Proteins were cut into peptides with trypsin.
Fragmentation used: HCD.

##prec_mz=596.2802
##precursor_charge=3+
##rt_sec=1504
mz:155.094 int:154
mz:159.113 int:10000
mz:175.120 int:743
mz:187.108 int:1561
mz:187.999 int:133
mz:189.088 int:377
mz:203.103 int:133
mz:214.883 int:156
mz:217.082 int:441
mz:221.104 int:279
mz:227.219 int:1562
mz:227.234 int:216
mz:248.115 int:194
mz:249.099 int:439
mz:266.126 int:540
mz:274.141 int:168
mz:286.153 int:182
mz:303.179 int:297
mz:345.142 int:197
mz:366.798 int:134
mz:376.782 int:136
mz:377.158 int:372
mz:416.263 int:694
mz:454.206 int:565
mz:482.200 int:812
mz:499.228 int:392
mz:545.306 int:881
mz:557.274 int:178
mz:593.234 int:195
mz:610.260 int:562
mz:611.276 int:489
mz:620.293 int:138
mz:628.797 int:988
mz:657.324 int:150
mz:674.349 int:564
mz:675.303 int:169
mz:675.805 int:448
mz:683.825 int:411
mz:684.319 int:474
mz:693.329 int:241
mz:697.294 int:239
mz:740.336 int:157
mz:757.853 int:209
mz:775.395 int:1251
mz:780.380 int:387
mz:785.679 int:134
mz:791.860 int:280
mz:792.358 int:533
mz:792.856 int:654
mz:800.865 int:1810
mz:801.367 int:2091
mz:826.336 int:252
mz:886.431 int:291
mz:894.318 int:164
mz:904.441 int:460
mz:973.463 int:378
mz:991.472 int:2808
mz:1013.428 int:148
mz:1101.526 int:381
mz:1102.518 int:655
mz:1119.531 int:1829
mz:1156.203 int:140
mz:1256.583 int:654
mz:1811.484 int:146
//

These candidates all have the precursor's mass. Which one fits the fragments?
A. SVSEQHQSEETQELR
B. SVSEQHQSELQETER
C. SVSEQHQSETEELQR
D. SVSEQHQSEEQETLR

Candidate C, SVSEQHQSETEELQR. Counting the matched b and y ions gives 11 for A, 10 for B, 14 for C and 10 for D.

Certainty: very strong, 99%
Explained peaks: {"a2": 159.113, "y1": 175.120, "b2": 187.108, "internal SE-CO": 189.088, "internal SE": 217.082, "internal QH": 266.126, "b3": 274.141, "y2-NH3": 286.153, "y2": 303.179, "internal SEQ": 345.142, "y3": 416.263, "internal SEQH": 482.200, "y4": 545.306, "y10++": 628.797, "y5-NH3": 657.324, "y5": 674.349, "y11-H2O++": 683.825, "y11-NH3++": 684.319, "y6": 775.395, "y13-H2O++": 791.860, "y13-NH3++": 792.358, "y13-NH3++ 13C": 792.856, "y13++": 800.865, "y13++ 13C": 801.367, "y7-H2O": 886.431, "y7": 904.441, "y8-H2O": 973.463, "y8": 991.472, "y9-H2O": 1101.526, "y9": 1119.531, "y10": 1256.583}